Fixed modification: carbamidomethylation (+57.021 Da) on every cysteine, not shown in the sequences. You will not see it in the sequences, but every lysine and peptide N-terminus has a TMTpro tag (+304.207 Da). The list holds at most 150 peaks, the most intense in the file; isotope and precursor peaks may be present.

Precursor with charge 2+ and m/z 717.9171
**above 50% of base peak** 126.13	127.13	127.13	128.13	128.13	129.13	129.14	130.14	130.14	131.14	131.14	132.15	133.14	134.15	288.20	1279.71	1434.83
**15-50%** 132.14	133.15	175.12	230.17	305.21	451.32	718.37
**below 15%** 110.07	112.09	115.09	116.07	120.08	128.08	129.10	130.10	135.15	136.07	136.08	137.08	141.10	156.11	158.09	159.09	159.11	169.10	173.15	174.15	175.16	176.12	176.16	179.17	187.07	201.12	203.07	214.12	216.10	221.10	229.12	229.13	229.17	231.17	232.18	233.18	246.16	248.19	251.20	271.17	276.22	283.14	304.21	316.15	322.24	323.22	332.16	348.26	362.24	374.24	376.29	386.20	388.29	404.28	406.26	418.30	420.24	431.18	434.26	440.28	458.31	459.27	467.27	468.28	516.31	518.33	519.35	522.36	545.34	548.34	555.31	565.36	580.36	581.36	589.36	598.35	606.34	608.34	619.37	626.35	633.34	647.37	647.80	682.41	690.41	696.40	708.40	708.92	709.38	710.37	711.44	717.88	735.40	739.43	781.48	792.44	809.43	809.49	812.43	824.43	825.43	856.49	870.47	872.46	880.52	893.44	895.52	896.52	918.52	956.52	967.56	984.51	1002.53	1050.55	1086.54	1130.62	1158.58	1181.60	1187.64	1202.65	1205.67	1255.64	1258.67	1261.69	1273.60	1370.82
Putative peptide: YSALMNK
Confidence: 99%
Competing matches: none
Modifications: only the fixed ones; Formula: C52[13C]14H109N11[15N]4O17S; Error: -0.1 ppm; Matched intensity: 76%; From protein: NADH dehydrogenase [ubiquinone] 1 alpha subcomplex subunit 3 (NDUFA3, A0A9F2R8A3); Protein's organism: Python bivittatus; Neutral mass: 1433.820 Da; Stretches of unproven order: none
Fragment ions: 129.14 = reporter | 126.13 = reporter | 127.13 = reporter | 128.13 = reporter | 128.13 = reporter | 129.13 = reporter | 127.13 = reporter | 130.14 = reporter | 131.14 = reporter | 132.15 = reporter | 130.14 = reporter | 131.14 = reporter | 1434.83 = precursor+ | 134.15 = reporter | 133.14 = reporter | 132.14 = reporter | 133.15 = reporter | 305.21 = whole tag | 451.32 = y1+ | 468.28 = b1+ | 739.43 = b4+ | 626.35 = b3+ | 136.08 = imm(Y) | 967.56 = y6+ | 696.40 = y3+ | 870.47 = b5+ | 565.36 = y2+ | 555.31 = b2+ | 984.51 = b6+ | 440.28 = a1+ | 809.49 = y4+ | 880.52 = y5+ | 711.44 = a4+ | 608.34 = b3-H2O+ | 598.35 = a3+ | 708.92 = precursor-H2O++ | 548.34 = y2-NH3+ | 137.08 = imm(Y) isotope | 956.52 = a6+ | 135.15 = reporter

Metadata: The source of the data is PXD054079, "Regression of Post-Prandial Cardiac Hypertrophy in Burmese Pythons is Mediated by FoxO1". The sample analysed here came from Python bivittatus. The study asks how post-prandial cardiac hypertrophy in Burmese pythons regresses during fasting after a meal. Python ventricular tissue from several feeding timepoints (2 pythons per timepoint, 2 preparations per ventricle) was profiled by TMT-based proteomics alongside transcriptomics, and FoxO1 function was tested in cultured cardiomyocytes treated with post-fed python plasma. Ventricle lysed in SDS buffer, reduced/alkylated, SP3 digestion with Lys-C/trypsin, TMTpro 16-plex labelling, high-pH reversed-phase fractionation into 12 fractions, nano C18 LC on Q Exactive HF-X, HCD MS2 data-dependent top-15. Sample conditions: material: heart ventricle tissue; mixed: pooled feeding timepoints (TMT multiplex). Digestion: trypsin. Measured on Q Exactive HF-X. Processing: isotope clusters collapsed and converted to charge 1; other peaks left as measured.